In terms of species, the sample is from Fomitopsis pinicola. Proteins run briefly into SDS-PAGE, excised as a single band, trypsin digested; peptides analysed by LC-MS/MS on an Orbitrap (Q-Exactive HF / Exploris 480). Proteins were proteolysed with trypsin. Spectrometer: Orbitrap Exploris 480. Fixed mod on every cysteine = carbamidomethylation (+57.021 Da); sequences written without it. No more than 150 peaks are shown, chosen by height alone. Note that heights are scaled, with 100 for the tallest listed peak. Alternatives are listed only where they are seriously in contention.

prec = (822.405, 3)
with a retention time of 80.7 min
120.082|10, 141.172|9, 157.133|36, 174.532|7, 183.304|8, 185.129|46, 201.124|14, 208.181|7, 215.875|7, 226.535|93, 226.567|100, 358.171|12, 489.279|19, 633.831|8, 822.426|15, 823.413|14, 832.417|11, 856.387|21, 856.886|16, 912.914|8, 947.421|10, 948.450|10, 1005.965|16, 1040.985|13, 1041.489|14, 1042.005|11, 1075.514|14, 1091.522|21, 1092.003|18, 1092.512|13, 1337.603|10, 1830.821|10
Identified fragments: y_4 = 489.279 | y_7 = 832.417 | y_14^2 = 856.387 | y_16^2 = 948.450 | y_18^2 = 1040.985 | y_19^2 = 1091.522 | b_2 = 185.129 | a_2 = 157.133 | TANA internal = 358.171 | imm(F) = 120.082 | y_14^2+i = 856.886 | y_18^2+i = 1041.489
Interpretation: ALVTANAIMNEFDKDDLDSVQR
Match probability: 0.90
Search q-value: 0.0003 | From protein: Alpha-mannosidase (FOMPIDRAFT_129991, S8DQ91) | Residues: 244-265 | Precursor neutral mass: 2464.193 Da | Residues the ladder does not order: A1-L2, A5-N6, A7-I8, M9-D15, D16-D18, S19-R22